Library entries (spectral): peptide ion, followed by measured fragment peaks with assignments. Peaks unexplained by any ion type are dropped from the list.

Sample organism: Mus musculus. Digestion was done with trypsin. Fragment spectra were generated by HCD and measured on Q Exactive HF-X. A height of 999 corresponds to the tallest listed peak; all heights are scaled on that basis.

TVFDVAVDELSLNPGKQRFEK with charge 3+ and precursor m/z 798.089
171.113, 52 int(VA);
173.129, 999 a(2);
201.124, 391 b(2);
228.134, 51 int(LN);
258.145, 66 y(2)-H2O;
263.103, 117 int(FD);
286.139, 60 int(DVA);
348.193, 27 b(3);
433.207, 76 int(FDVA);
463.219, 87 b(4);
615.309, 39 b(6)-H2O;
652.367, 37 y(11)++;
682.364, 73 y(18)+++;
707.382, 112 y(5);
773.423, 110 y(13)++;
830.933, 183 y(14)++;
880.473, 218 y(15)++;
915.989, 400 y(16)++;
965.523, 185 y(17)++;
989.550, 253 y(8);
1023.036, 181 y(18)++;
1096.574, 580 y(19)++;
1103.595, 126 y(9);
1216.688, 44 y(10);
1286.664, 24 y(11)-NH3;
1303.716, 107 y(11);
1416.777, 40 y(12);
1545.830, 22 y(13);
1660.851, 49 y(14)
Chance of being right: 99%

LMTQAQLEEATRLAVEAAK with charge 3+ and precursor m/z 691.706
147.113, 592 y(1);
217.137, 916 a(2);
418.228, 139 y(4);
644.352, 260 y(12)++;
700.891, 363 y(13)++;
764.919, 368 y(14)++;
765.420, 388 y(14)++ isotope;
800.441, 999 y(15)++;
864.463, 446 y(16)++;
914.993, 762 y(17)++;
980.508, 242 y(18)++;
1287.678, 88 y(12);
1400.754, 101 y(13)
Chance of being right: 99%